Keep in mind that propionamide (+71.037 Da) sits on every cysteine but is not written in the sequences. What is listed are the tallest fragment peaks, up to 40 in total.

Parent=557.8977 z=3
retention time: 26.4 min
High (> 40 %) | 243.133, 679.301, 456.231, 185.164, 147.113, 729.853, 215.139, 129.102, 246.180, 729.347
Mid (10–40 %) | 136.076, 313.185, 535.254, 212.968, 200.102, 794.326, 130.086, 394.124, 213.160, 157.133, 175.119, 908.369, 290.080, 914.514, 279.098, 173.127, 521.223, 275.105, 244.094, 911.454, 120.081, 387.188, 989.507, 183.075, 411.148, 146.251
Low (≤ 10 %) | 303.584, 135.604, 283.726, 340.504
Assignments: y1 at 147.113 | y2 at 246.180 | y4 at 535.254 | y6 at 679.301 | y7 at 794.326 | y8 at 908.369 | b2 at 243.133 | b4 at 521.223 | y1-H2O at 129.102 | y1-NH3 at 130.086 | a2 at 215.139 | internal DQ at 244.094 | internal YD at 279.098 | internal CD at 290.080 | internal YDD at 394.124 | Y immonium at 136.076
Proposed peptides:
- IEYDDQNDGSCDVK (0.99)
Modified residues: only the fixed ones
Error: -1.0 ppm
Explained intensity: 53%
Source protein: Filamin B (FLNB, E1BKX7)
Position in protein: 594-607
Measured neutral mass: 1670.671 Da
Order taken from the database: I1-E2, Y3-D4, D5-Q6, G9-S10, C11-D12

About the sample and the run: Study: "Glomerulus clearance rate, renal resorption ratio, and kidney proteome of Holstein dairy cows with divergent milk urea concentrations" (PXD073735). Sampled organism(s): Bos taurus. Sample conditions: strain: German Holstein; material: kidney cortex and medulla; medium: total mixed ration, 15% crude protein. The proteins were cleaved with trypsin. Instrument for these spectra: Q Exactive HF.